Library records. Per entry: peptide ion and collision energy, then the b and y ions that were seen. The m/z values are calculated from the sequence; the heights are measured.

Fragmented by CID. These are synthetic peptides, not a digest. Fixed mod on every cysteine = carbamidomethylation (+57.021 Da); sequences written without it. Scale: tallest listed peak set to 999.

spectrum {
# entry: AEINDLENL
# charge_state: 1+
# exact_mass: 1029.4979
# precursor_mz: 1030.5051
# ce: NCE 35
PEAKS
m_z=314.17; rel_int=30; annotation=b3
m_z=428.21; rel_int=110; annotation=b4
m_z=488.27; rel_int=40; annotation=y4
m_z=543.24; rel_int=290; annotation=b5
m_z=603.30; rel_int=90; annotation=y5
m_z=656.33; rel_int=480; annotation=b6
m_z=717.34; rel_int=140; annotation=y6
m_z=785.37; rel_int=999; annotation=b7
m_z=830.43; rel_int=200; annotation=y7
m_z=899.41; rel_int=939; annotation=b8
}

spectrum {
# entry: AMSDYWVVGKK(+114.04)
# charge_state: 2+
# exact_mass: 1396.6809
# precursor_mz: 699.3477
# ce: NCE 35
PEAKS
m_z=203.08; rel_int=40; annotation=b2
m_z=261.16; rel_int=30; annotation=y1
m_z=290.12; rel_int=30; annotation=b3
m_z=389.25; rel_int=130; annotation=y2
m_z=405.14; rel_int=90; annotation=b4
m_z=415.75; rel_int=10; annotation=y6^2+
m_z=446.27; rel_int=949; annotation=y3
m_z=497.28; rel_int=90; annotation=y7^2+
m_z=545.34; rel_int=979; annotation=y4
m_z=554.79; rel_int=70; annotation=y8^2+
m_z=568.21; rel_int=250; annotation=b5
m_z=569.27; rel_int=180; annotation=b10^2+
m_z=598.31; rel_int=999; annotation=y9^2+
m_z=644.41; rel_int=839; annotation=y5
m_z=663.83; rel_int=210; annotation=y10^2+
m_z=754.29; rel_int=230; annotation=b6
m_z=830.49; rel_int=919; annotation=y6
m_z=853.35; rel_int=310; annotation=b7
m_z=952.42; rel_int=270; annotation=b8
m_z=993.55; rel_int=340; annotation=y7
m_z=1009.44; rel_int=50; annotation=b9
m_z=1108.58; rel_int=170; annotation=y8
m_z=1137.54; rel_int=20; annotation=b10
m_z=1195.61; rel_int=400; annotation=y9
}

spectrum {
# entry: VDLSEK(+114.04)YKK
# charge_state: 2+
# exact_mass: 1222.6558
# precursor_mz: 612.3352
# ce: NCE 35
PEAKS
m_z=215.10; rel_int=20; annotation=b2
m_z=275.21; rel_int=20; annotation=y2
m_z=328.19; rel_int=20; annotation=b3
m_z=405.23; rel_int=10; annotation=y5^2+
m_z=438.27; rel_int=40; annotation=y3
m_z=448.75; rel_int=100; annotation=y6^2+
m_z=505.29; rel_int=999; annotation=y7^2+
m_z=539.28; rel_int=10; annotation=b8^2+
m_z=544.26; rel_int=10; annotation=b5
m_z=562.80; rel_int=250; annotation=y8^2+
m_z=680.41; rel_int=110; annotation=y4
m_z=786.40; rel_int=30; annotation=b6
m_z=809.45; rel_int=110; annotation=y5
m_z=896.48; rel_int=210; annotation=y6
m_z=949.46; rel_int=80; annotation=b7
m_z=1009.57; rel_int=60; annotation=y7
m_z=1077.56; rel_int=60; annotation=b8
m_z=1124.59; rel_int=20; annotation=y8
}

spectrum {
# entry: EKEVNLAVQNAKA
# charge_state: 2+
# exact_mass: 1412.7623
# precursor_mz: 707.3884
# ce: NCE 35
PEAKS
m_z=218.15; rel_int=57; annotation=y2
m_z=258.14; rel_int=71; annotation=b2
m_z=289.19; rel_int=43; annotation=y3
m_z=351.20; rel_int=57; annotation=y7^2+
m_z=357.20; rel_int=43; annotation=b6^2+
m_z=387.19; rel_int=128; annotation=b3
m_z=392.71; rel_int=14; annotation=b7^2+
m_z=403.23; rel_int=143; annotation=y4
m_z=407.74; rel_int=43; annotation=y8^2+
m_z=442.25; rel_int=86; annotation=b8^2+
m_z=464.76; rel_int=14; annotation=y9^2+
m_z=486.26; rel_int=114; annotation=b4
m_z=514.30; rel_int=200; annotation=y10^2+
m_z=531.29; rel_int=428; annotation=y5
m_z=563.30; rel_int=29; annotation=b10^2+
m_z=578.82; rel_int=29; annotation=y11^2+
m_z=598.82; rel_int=86; annotation=b11^2+
m_z=600.30; rel_int=114; annotation=b5
m_z=630.36; rel_int=585; annotation=y6
m_z=642.87; rel_int=428; annotation=y12^2+
m_z=662.86; rel_int=999; annotation=b12^2+
m_z=701.39; rel_int=257; annotation=y7
m_z=713.38; rel_int=29; annotation=b6
m_z=784.42; rel_int=171; annotation=b7
m_z=814.48; rel_int=357; annotation=y8
m_z=883.49; rel_int=271; annotation=b8
m_z=928.52; rel_int=714; annotation=y9
m_z=1011.55; rel_int=143; annotation=b9
m_z=1027.59; rel_int=385; annotation=y10
m_z=1125.59; rel_int=71; annotation=b10
m_z=1156.63; rel_int=428; annotation=y11
m_z=1196.63; rel_int=243; annotation=b11
}

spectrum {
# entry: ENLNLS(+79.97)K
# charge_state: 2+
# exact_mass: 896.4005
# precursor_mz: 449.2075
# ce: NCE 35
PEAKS
m_z=147.11; rel_int=120; annotation=y1
m_z=244.09; rel_int=150; annotation=b2
m_z=271.12; rel_int=20; annotation=y4^2+
m_z=314.11; rel_int=909; annotation=y2
m_z=327.66; rel_int=120; annotation=y5^2+
m_z=357.18; rel_int=100; annotation=b3
m_z=384.69; rel_int=80; annotation=y6^2+
m_z=427.20; rel_int=899; annotation=y3
m_z=471.22; rel_int=40; annotation=b4
m_z=541.24; rel_int=999; annotation=y4
m_z=584.30; rel_int=90; annotation=b5
m_z=654.32; rel_int=330; annotation=y5
m_z=751.30; rel_int=70; annotation=b6
m_z=768.37; rel_int=30; annotation=y6
}

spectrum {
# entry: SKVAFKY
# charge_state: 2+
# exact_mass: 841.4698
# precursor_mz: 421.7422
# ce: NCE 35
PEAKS
m_z=182.08; rel_int=210; annotation=y1
m_z=216.13; rel_int=440; annotation=b2
m_z=310.18; rel_int=110; annotation=y2
m_z=315.20; rel_int=220; annotation=b3
m_z=331.21; rel_int=40; annotation=b6^2+
m_z=378.23; rel_int=60; annotation=y6^2+
m_z=386.24; rel_int=110; annotation=b4
m_z=457.24; rel_int=130; annotation=y3
m_z=528.28; rel_int=519; annotation=y4
m_z=533.31; rel_int=170; annotation=b5
m_z=627.35; rel_int=999; annotation=y5
m_z=661.40; rel_int=310; annotation=b6
}

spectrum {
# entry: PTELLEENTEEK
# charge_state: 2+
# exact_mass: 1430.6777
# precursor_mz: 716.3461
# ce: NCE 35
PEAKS
m_z=276.16; rel_int=50; annotation=y2
m_z=328.15; rel_int=150; annotation=b3
m_z=375.17; rel_int=40; annotation=y6^2+
m_z=405.20; rel_int=30; annotation=y3
m_z=439.69; rel_int=50; annotation=y7^2+
m_z=441.23; rel_int=290; annotation=b4
m_z=506.25; rel_int=110; annotation=y4
m_z=552.77; rel_int=100; annotation=y9^2+
m_z=554.32; rel_int=230; annotation=b5
m_z=617.30; rel_int=60; annotation=y10^2+
m_z=620.29; rel_int=190; annotation=y5
m_z=667.82; rel_int=80; annotation=y11^2+
m_z=683.36; rel_int=190; annotation=b6
m_z=749.33; rel_int=360; annotation=y6
m_z=812.40; rel_int=100; annotation=b7
m_z=878.37; rel_int=999; annotation=y7
m_z=926.45; rel_int=60; annotation=b8
m_z=991.46; rel_int=689; annotation=y8
m_z=1027.49; rel_int=40; annotation=b9
m_z=1104.54; rel_int=310; annotation=y9
m_z=1156.54; rel_int=60; annotation=b10
m_z=1233.58; rel_int=280; annotation=y10
m_z=1285.58; rel_int=80; annotation=b11
m_z=1334.63; rel_int=80; annotation=y11
}

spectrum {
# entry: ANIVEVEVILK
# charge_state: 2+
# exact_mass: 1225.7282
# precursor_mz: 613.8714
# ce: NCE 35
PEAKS
m_z=186.09; rel_int=150; annotation=b2
m_z=260.20; rel_int=100; annotation=y2
m_z=299.17; rel_int=380; annotation=b3
m_z=373.28; rel_int=110; annotation=y3
m_z=398.24; rel_int=240; annotation=b4
m_z=464.79; rel_int=10; annotation=y8^2+
m_z=472.35; rel_int=190; annotation=y4
m_z=521.33; rel_int=110; annotation=y9^2+
m_z=527.28; rel_int=130; annotation=b5
m_z=578.35; rel_int=50; annotation=y10^2+
m_z=601.39; rel_int=190; annotation=y5
m_z=626.35; rel_int=70; annotation=b6
m_z=700.46; rel_int=250; annotation=y6
m_z=755.39; rel_int=100; annotation=b7
m_z=829.50; rel_int=999; annotation=y7
m_z=854.46; rel_int=120; annotation=b8
m_z=928.57; rel_int=999; annotation=y8
m_z=967.55; rel_int=210; annotation=b9
m_z=1041.66; rel_int=270; annotation=y9
m_z=1080.63; rel_int=140; annotation=b10
}

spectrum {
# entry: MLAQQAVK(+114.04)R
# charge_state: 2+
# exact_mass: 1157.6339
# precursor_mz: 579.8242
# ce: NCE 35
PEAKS
m_z=175.12; rel_int=100; annotation=y1
m_z=245.13; rel_int=250; annotation=b2
m_z=316.17; rel_int=190; annotation=b3
m_z=358.21; rel_int=30; annotation=y5^2+
m_z=417.26; rel_int=639; annotation=y2
m_z=422.24; rel_int=100; annotation=y6^2+
m_z=444.23; rel_int=170; annotation=b4
m_z=457.76; rel_int=999; annotation=y7^2+
m_z=514.30; rel_int=270; annotation=y8^2+
m_z=516.33; rel_int=549; annotation=y3
m_z=572.29; rel_int=130; annotation=b5
m_z=587.36; rel_int=639; annotation=y4
m_z=643.32; rel_int=160; annotation=b6
m_z=715.42; rel_int=799; annotation=y5
m_z=742.39; rel_int=200; annotation=b7
m_z=843.48; rel_int=350; annotation=y6
m_z=914.52; rel_int=500; annotation=y7
m_z=984.53; rel_int=290; annotation=b8
m_z=1027.60; rel_int=20; annotation=y8
}

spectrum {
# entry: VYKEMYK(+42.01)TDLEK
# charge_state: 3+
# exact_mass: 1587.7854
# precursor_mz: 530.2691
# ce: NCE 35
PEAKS
m_z=263.14; rel_int=70; annotation=b2
m_z=303.16; rel_int=20; annotation=y5^2+
m_z=388.21; rel_int=80; annotation=y6^2+
m_z=389.24; rel_int=50; annotation=y3
m_z=391.23; rel_int=10; annotation=b3
m_z=407.69; rel_int=40; annotation=b6^2+
m_z=469.75; rel_int=80; annotation=y7^2+
m_z=492.75; rel_int=90; annotation=b7^2+
m_z=504.27; rel_int=60; annotation=y4
m_z=520.28; rel_int=10; annotation=b4
m_z=543.27; rel_int=10; annotation=b8^2+
m_z=600.78; rel_int=40; annotation=b9^2+
m_z=605.31; rel_int=230; annotation=y5
m_z=651.32; rel_int=40; annotation=b5
m_z=657.33; rel_int=30; annotation=b10^2+
m_z=663.83; rel_int=999; annotation=y10^2+
m_z=721.85; rel_int=20; annotation=b11^2+
m_z=745.37; rel_int=769; annotation=y11^2+
m_z=775.42; rel_int=100; annotation=y6
m_z=814.38; rel_int=30; annotation=b6
m_z=938.48; rel_int=20; annotation=y7
}

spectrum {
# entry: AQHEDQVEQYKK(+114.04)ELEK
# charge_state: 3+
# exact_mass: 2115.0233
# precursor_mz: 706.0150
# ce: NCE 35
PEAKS
m_z=337.16; rel_int=83; annotation=b3
m_z=389.24; rel_int=125; annotation=y3
m_z=466.20; rel_int=83; annotation=b4
m_z=518.28; rel_int=42; annotation=y4
m_z=526.29; rel_int=42; annotation=y7^2+
m_z=581.23; rel_int=167; annotation=b5
m_z=590.32; rel_int=83; annotation=y8^2+
m_z=654.84; rel_int=83; annotation=y9^2+
m_z=678.81; rel_int=42; annotation=b11^2+
m_z=760.42; rel_int=250; annotation=y5
m_z=768.41; rel_int=125; annotation=y11^2+
m_z=799.88; rel_int=42; annotation=b12^2+
m_z=808.36; rel_int=83; annotation=b7
m_z=825.92; rel_int=458; annotation=y12^2+
m_z=864.40; rel_int=125; annotation=b13^2+
m_z=888.51; rel_int=125; annotation=y6
m_z=890.44; rel_int=500; annotation=y13^2+
m_z=920.94; rel_int=42; annotation=b14^2+
m_z=937.40; rel_int=83; annotation=b8
m_z=958.97; rel_int=999; annotation=y14^2+
m_z=985.47; rel_int=125; annotation=b15^2+
m_z=1051.58; rel_int=83; annotation=y7
m_z=1065.46; rel_int=42; annotation=b9
m_z=1179.64; rel_int=42; annotation=y8
}